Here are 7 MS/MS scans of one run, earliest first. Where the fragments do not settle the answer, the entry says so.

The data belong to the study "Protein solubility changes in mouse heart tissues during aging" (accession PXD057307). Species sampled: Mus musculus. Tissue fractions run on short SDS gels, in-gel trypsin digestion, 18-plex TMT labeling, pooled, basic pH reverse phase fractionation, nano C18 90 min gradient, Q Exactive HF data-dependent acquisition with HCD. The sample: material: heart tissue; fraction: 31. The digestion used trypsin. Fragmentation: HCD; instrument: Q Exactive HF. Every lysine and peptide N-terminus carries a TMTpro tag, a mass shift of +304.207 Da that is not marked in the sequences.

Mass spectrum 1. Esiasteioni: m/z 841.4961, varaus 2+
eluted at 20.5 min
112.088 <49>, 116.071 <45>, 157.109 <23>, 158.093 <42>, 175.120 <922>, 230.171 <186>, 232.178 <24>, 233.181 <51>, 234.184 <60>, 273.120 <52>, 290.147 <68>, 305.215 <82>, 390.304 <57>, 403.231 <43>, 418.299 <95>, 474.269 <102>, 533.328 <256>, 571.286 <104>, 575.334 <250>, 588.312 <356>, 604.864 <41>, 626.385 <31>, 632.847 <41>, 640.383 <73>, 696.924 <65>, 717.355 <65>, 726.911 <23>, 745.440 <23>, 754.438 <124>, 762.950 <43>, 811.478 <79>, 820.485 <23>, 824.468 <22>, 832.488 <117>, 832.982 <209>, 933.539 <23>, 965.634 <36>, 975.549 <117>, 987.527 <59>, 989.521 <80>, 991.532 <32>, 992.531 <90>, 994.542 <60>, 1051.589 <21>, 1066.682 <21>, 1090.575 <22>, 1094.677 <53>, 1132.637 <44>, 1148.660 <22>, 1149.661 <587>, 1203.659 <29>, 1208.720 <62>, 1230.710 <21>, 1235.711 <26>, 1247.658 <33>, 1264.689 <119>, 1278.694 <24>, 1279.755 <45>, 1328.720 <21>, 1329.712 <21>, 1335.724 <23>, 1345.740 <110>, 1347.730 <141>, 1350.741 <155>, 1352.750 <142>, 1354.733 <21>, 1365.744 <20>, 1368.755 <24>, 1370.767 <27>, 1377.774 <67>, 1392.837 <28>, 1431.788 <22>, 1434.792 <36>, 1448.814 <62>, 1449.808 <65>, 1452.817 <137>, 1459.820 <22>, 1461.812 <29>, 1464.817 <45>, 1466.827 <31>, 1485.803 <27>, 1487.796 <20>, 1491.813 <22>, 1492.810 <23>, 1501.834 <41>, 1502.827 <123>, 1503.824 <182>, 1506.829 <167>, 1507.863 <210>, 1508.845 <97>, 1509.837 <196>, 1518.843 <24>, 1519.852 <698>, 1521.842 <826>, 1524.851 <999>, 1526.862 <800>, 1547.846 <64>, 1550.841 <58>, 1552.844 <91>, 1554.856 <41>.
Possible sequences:
- LDKENAIDR (prob. 0.50)
- LDKENALDR (prob. 0.50)
Matched peaks (best match):
| m/z | ion |
|---|---|
| 175.120 | y1 |
| 1149.661 | y7 |
| 588.312 | y5 |
| 533.328 | b2 |
| 575.334 | y7²⁺ |
| 1507.863 | b8 |
| 832.982 | parent-NH3²⁺ |
| 754.438 | b8²⁺ |
| 1264.689 | y8 |
| 832.488 | parent-H2O²⁺ |
| 571.286 | y5-NH3 |
| 474.269 | y4 |
| 418.299 | b1 |
| 305.215 | intact tag |
| 640.383 | b6²⁺ |
| 290.147 | y2 |
| 696.924 | b7²⁺ |
| 717.355 | y6 |
| 1208.720 | b5 |
| 390.304 | a1 |
| 1094.677 | b4 |
| 273.120 | y2-NH3 |
| 112.088 | Imm-R-NH3 |
| 1279.755 | b6 |
| 1132.637 | y7-NH3 |
| 403.231 | y3 |
| 158.093 | y1-NH3 |
| 604.864 | b5²⁺ |
| 632.847 | y8²⁺ |
| 965.634 | b3 |
| 1247.658 | y8-NH3 |
| 1392.837 | b7 |
| 157.109 | y1-H2O |
| 1066.682 | a4 |

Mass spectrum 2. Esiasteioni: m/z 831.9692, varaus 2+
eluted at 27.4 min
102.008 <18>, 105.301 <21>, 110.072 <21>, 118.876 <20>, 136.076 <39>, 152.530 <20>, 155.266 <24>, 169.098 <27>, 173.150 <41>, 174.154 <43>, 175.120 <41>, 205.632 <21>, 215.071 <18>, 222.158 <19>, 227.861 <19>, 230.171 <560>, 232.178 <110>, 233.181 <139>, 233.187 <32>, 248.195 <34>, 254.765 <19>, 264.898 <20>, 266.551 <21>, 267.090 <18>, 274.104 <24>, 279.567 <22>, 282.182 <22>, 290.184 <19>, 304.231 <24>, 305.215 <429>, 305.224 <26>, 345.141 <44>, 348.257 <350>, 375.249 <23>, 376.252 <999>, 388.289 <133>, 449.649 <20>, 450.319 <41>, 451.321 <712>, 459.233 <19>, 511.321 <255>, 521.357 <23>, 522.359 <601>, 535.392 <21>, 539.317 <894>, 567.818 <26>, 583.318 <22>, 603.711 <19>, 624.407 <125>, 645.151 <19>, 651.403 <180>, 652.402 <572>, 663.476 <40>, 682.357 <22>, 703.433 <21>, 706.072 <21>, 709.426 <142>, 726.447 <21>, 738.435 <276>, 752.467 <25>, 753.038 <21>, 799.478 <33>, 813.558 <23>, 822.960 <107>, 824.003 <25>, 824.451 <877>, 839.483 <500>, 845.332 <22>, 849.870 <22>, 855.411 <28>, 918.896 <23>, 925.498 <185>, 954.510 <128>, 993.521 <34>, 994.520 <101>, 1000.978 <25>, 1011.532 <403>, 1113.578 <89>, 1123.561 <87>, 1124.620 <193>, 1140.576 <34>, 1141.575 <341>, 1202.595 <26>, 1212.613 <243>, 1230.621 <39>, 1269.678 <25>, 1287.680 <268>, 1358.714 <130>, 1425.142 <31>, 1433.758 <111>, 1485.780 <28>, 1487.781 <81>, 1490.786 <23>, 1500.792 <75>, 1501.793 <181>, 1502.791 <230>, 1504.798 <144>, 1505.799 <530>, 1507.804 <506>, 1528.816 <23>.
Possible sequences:
- AYLGDTSEAK (prob. 0.99)
Molecular formula: C61[13C]14H121N13[15N]4O24
Taxon: Mus musculus
Residues whose order the peaks leave open: none
Matched peaks:
| m/z | ion |
|---|---|
| 376.252 | b1 |
| 539.317 | b2 |
| 824.451 | b5 |
| 451.321 | y1 |
| 522.359 | y2 |
| 652.402 | b3 |
| 839.483 | y5 |
| 305.215 | intact tag |
| 1011.532 | y7 |
| 348.257 | a1 |
| 1141.575 | b8 |
| 738.435 | y4 |
| 1287.680 | y9 |
| 511.321 | a2 |
| 1212.613 | b9 |
| 1124.620 | y8 |
| 925.498 | b6 |
| 651.403 | y3 |
| 709.426 | b4 |
| 954.510 | y6 |
| 624.407 | a3 |
| 822.960 | parent-H2O²⁺ |
| 994.520 | b7-H2O |
| 1113.578 | a8 |
| 1123.561 | b8-H2O |
| 136.076 | Imm-Y |
| 993.521 | y7-H2O |
| 1269.678 | y9-H2O |
| 274.104 | int GDT |

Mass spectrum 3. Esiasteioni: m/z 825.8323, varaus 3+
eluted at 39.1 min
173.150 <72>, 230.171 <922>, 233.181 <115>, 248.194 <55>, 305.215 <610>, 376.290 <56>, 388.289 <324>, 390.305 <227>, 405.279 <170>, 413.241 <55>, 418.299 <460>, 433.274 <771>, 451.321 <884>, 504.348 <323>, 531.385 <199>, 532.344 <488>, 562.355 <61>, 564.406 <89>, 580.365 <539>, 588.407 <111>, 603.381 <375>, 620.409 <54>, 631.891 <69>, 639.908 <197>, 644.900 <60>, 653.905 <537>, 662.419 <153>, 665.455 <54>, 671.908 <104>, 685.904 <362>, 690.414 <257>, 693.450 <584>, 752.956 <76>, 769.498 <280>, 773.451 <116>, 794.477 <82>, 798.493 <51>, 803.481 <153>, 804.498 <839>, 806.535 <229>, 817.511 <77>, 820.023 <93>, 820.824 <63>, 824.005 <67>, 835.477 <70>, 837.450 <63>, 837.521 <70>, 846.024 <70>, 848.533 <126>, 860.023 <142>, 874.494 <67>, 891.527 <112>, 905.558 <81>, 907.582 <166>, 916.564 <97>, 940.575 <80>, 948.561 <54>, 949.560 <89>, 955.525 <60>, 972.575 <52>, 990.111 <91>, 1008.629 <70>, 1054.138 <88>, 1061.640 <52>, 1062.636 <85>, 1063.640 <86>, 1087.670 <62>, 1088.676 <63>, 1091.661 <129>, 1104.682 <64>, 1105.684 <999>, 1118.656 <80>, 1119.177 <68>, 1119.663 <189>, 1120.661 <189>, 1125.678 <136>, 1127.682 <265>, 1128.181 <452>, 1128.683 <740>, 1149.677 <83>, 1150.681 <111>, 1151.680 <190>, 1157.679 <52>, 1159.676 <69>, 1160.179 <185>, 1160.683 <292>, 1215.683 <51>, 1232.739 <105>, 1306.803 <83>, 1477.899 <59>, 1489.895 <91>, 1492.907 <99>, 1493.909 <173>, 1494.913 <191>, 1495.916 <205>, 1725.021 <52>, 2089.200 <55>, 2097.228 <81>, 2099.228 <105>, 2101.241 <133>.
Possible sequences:
- QVASM(ox)TKPTTIIEK (prob. 0.99)
Molecular formula: C91[13C]21H194N20[15N]6O32S
Taxon: Mus musculus
Residues whose order the peaks leave open: none
Matched peaks:
| m/z | ion |
|---|---|
| 1105.684 | y7 |
| 451.321 | y1 |
| 804.498 | parent-CH4SO³⁺ |
| 433.274 | b1 |
| 305.215 | intact tag |
| 693.450 | y3 |
| 580.365 | y2 |
| 532.344 | b2 |
| 603.381 | b3 |
| 685.904 | b7²⁺ |
| 504.348 | a2 |
| 769.498 | y8²⁺ |
| 690.414 | b4 |
| 806.535 | y4 |
| 405.279 | a1 |
| 907.582 | y5 |
| 662.419 | a4 |
| 773.451 | b5-CH4SO |
| 820.023 | y9²⁺ |
| 1306.803 | b7-CH4SO |
| 940.575 | y12-CH4SO²⁺ |
| 1008.629 | y6 |
| 835.477 | b10²⁺ |
| 874.494 | b6-CH4SO |
| 837.450 | b5 |
| 1088.676 | y7-H2O M+1 |
| 1087.670 | y7-H2O |
| 562.355 | y2-H2O |
| 413.241 | int PTTI |
| 948.561 | b12²⁺ |
| 972.575 | y12²⁺ |

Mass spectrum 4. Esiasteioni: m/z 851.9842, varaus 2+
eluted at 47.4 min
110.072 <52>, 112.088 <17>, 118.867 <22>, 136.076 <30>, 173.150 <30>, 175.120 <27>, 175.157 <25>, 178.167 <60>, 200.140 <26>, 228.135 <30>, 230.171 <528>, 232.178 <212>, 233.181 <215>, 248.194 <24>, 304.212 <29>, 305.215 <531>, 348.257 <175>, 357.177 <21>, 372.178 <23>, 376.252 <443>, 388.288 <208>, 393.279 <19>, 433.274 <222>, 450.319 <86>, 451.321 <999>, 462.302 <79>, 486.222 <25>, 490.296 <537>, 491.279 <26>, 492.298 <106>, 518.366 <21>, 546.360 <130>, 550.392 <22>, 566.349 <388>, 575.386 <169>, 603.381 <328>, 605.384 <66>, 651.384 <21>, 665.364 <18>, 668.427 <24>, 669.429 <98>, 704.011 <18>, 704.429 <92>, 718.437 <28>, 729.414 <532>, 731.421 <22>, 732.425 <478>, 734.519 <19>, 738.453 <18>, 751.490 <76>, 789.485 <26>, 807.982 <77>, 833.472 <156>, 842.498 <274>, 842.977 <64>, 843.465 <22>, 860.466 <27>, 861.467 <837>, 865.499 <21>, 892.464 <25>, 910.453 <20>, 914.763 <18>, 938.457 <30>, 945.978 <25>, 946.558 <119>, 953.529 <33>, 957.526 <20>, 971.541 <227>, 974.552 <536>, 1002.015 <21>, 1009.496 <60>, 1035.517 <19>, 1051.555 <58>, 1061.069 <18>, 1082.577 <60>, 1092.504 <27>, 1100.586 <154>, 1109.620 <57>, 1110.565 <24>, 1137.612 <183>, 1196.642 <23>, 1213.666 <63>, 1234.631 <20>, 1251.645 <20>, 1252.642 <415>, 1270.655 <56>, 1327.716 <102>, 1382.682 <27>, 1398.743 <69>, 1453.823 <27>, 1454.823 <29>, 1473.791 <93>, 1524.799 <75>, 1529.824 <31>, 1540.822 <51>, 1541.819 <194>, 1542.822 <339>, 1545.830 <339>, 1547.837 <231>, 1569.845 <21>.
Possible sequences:
- ANLEELYDK (prob. 0.99)
Molecular formula: C64[13C]14H125N13[15N]4O24
Taxon: Mus musculus
Residues whose order the peaks leave open: none
Matched peaks:
| m/z | ion |
|---|---|
| 451.321 | y1 |
| 861.467 | b5 |
| 490.296 | b2 |
| 974.552 | b6 |
| 729.414 | y3 |
| 305.215 | intact tag |
| 732.425 | b4 |
| 376.252 | b1 |
| 1252.642 | b8 |
| 566.349 | y2 |
| 603.381 | b3 |
| 842.498 | y4 |
| 971.541 | y5 |
| 1137.612 | b7 |
| 348.257 | a1 |
| 575.386 | a3 |
| 833.472 | a5 |
| 1100.586 | y6 |
| 946.558 | a6 |
| 1327.716 | y8 |
| 704.429 | a4 |
| 462.302 | a2 |
| 842.977 | parent-H2O²⁺ |
| 1213.666 | y7 |
| 1082.577 | y6-H2O |
| 1109.620 | a7 |
| 953.529 | y5-H2O |
| 136.076 | Imm-Y |
| 228.135 | int NL |
| 200.140 | int NL-CO |
| 486.222 | int NLEE |
| 372.178 | int LEE |
| 1196.642 | y7-NH3 |
| 843.465 | parent-NH3²⁺ |
| 357.177 | int NLE |
| 1234.631 | b8-H2O |
| 957.526 | b6-NH3 |

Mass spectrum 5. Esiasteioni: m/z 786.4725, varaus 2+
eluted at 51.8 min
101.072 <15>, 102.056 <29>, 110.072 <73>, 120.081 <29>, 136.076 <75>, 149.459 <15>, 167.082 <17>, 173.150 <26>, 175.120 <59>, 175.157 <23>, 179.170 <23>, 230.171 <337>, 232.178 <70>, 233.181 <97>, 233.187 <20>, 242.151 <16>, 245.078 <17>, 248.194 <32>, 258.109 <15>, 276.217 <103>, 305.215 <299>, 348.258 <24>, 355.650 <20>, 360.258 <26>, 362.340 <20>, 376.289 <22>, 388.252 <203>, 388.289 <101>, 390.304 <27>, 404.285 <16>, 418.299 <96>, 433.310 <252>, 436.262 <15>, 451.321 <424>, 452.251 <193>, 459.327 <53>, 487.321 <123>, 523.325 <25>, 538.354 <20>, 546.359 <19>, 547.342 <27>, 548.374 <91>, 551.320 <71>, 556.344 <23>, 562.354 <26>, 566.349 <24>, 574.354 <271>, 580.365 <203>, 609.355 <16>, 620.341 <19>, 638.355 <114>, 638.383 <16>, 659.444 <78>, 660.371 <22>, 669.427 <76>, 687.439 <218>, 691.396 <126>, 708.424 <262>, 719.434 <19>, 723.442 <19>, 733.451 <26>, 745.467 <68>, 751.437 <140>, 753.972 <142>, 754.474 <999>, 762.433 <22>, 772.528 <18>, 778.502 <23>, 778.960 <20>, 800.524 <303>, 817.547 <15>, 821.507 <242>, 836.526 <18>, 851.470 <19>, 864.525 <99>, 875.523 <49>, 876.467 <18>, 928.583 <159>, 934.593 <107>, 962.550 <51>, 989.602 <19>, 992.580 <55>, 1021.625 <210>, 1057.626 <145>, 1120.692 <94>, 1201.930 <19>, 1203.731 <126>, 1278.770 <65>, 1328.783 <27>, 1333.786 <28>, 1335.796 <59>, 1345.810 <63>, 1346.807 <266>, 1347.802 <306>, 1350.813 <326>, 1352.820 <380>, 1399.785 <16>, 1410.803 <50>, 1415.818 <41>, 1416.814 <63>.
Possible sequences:
- M(ox)VSLLQEK (prob. 0.99)
Molecular formula: C57[13C]14H124N12[15N]4O20S
Residues whose order the peaks leave open: none
Matched peaks:
| m/z | ion |
|---|---|
| 754.474 | parent-CH4SO²⁺ |
| 451.321 | y1 |
| 800.524 | b5-CH4SO |
| 305.215 | intact tag |
| 574.354 | b3-CH4SO |
| 708.424 | y3 |
| 433.310 | y1-H2O |
| 821.507 | y4 |
| 687.439 | b4-CH4SO |
| 1021.625 | y6 |
| 580.365 | y2 |
| 452.251 | b1 |
| 928.583 | b6-CH4SO |
| 1057.626 | b7-CH4SO |
| 751.437 | b4 |
| 691.396 | y3-NH3 |
| 487.321 | b2-CH4SO |
| 638.355 | b3 |
| 934.593 | y5 |
| 864.525 | b5 |
| 1120.692 | y7 |
| 551.320 | b2 |
| 992.580 | b6 |
| 102.056 | Imm-E |
| 562.354 | y2-H2O |
| 523.325 | a2 |
| 723.442 | a4 |
| 620.341 | b3-H2O |
| 836.526 | a5 |
| 101.072 | Imm-Q |

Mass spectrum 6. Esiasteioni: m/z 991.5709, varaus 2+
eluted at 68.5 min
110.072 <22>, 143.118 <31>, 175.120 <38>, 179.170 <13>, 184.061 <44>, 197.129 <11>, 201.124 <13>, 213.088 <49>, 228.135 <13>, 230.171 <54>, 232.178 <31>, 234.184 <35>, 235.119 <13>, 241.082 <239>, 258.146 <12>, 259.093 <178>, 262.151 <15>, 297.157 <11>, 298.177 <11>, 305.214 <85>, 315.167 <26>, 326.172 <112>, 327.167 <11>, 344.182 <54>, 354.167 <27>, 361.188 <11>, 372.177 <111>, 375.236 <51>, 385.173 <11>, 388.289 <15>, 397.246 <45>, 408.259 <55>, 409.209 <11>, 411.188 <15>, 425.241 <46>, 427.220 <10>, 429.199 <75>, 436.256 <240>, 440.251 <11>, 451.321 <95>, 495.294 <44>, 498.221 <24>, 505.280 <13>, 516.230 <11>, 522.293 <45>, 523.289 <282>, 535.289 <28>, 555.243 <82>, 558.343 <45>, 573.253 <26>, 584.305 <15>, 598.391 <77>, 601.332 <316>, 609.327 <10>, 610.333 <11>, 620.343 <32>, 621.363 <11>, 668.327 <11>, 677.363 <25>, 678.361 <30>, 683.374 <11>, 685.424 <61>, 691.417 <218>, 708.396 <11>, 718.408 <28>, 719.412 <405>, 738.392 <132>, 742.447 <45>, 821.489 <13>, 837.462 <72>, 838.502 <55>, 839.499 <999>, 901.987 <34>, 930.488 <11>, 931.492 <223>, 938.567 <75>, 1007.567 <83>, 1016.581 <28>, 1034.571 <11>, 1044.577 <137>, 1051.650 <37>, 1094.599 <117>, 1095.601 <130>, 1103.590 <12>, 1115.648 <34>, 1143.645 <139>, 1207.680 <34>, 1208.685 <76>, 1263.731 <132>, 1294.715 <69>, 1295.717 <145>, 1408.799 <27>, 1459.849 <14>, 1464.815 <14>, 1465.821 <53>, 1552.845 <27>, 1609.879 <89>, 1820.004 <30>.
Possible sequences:
- MSPVPDLVPGSFK (prob. 0.99)
Molecular formula: C79[13C]14H150N16[15N]4O24S
Residues whose order the peaks leave open: P5-D6
Matched peaks:
| m/z | ion |
|---|---|
| 839.499 | y5 |
| 719.412 | b4 |
| 523.289 | b2 |
| 436.256 | b1 |
| 931.492 | b6 |
| 691.417 | a4 |
| 1143.645 | b8 |
| 1044.577 | b7 |
| 1263.731 | y9 |
| 326.172 | int PDL |
| 451.321 | y1 |
| 305.214 | intact tag |
| 598.391 | y2 |
| 938.567 | y6 |
| 685.424 | y3 |
| 408.259 | a1 |
| 213.088 | int PD |
| 425.241 | int VPDL |
| 522.293 | int PVPDL |
| 742.447 | y4 |
| 495.294 | a2 |
| 1051.650 | y7 |
| 1115.648 | a8 |
| 620.343 | b3 |
| 1016.581 | a7 |
| 1459.849 | y11 |
| 505.280 | b2-H2O |
| 821.489 | y5-H2O |
| 197.129 | int PV |
| 621.363 | int PVPDLV |
| 409.209 | int PVPD |

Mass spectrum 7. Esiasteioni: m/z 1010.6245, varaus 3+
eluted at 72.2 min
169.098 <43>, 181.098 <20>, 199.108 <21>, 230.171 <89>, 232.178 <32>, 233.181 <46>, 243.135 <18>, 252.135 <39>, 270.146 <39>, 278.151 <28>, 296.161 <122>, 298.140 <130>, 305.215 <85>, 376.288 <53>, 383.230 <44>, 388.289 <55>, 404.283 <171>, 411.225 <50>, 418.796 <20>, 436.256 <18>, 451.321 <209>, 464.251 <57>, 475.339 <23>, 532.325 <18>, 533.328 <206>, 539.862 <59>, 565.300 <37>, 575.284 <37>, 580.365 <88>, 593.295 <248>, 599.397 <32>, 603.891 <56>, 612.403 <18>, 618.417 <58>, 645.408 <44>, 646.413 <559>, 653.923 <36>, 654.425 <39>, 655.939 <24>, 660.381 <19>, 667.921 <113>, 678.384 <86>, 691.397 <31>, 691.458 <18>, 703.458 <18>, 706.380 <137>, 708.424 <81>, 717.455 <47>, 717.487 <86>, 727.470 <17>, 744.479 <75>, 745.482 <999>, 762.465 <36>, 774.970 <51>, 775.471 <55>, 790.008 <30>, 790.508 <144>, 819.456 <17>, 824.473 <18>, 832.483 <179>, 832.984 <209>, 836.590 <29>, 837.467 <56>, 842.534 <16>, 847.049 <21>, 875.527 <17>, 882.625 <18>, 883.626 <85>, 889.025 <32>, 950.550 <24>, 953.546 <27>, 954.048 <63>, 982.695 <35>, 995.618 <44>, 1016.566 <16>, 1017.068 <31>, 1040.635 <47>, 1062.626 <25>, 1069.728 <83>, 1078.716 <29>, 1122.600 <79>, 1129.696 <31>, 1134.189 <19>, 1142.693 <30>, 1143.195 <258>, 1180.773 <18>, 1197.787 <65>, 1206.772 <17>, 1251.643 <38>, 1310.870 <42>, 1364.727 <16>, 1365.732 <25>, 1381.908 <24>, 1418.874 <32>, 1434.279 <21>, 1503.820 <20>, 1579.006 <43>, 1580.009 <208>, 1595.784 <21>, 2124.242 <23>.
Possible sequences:
- VELVPPTPAEIPTAIQSVKK (prob. 0.99)
Molecular formula: C121[13C]21H240N26[15N]6O38
Taxon: Mus musculus
Residues whose order the peaks leave open: P6-T7, P8-E10, P12-T13
Matched peaks:
| m/z | ion |
|---|---|
| 745.482 | b4 |
| 646.413 | b3 |
| 1143.195 | y16²⁺ |
| 593.295 | int PPTPAE |
| 451.321 | y1 |
| 1580.009 | y9 |
| 533.328 | b2 |
| 404.283 | b1 |
| 790.508 | y9²⁺ |
| 298.140 | int PAE |
| 296.161 | int PPT |
| 717.487 | a4 |
| 305.215 | intact tag |
| 883.626 | y2 |
| 1069.728 | y4 |
| 1197.787 | y5 |
| 618.417 | a3 |
| 464.251 | int PPTPA |
| 376.288 | a1 |
| 411.225 | int PAEI |
| 1040.635 | b7 |
| 995.618 | y13²⁺ |
| 383.230 | int IPTA |
| 169.098 | int PA |
| 1310.870 | y6 |
| 270.146 | int TPA |
| 252.135 | int TPA-H2O |
| 982.695 | y3 |
| 599.397 | y5²⁺ |
| 278.151 | int PPT-H2O |
| 655.939 | y6²⁺ |
| 1381.908 | y7 |
| 847.049 | y10²⁺ |
| 199.108 | int PT |
| 181.098 | int PT-H2O |
| 1134.189 | y16-H2O²⁺ |
| 691.458 | y7²⁺ |
| 243.135 | int EL |
| 727.470 | b4-H2O |
| 842.534 | b5 |